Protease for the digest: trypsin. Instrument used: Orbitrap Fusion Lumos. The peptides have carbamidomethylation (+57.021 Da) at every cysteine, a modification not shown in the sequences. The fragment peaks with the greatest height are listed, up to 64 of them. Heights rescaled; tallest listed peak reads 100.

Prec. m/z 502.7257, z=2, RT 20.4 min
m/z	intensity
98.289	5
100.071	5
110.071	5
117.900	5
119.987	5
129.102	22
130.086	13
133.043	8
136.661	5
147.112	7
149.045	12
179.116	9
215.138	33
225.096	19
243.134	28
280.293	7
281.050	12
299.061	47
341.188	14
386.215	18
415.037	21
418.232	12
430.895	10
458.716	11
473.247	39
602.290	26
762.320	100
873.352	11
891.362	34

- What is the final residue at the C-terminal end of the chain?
  Residue: arginine (R).

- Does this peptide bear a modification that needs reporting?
  The answer is no.

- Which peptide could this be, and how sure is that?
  {"IECESPNR": 0.99}

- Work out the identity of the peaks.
  Imm-C(cam)	133.043
a2	215.138
b2	243.134
y3	386.215
y4	473.247
y5	602.290
y6	762.320
y7-18	873.352
y7	891.362

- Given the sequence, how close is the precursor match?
  Theoretical m/z 502.7269; mass error -2.4 ppm.

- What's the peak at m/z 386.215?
  m/z: 386.215 | Ion: y3 | Description: the last 3 residues (PNR), charge 1+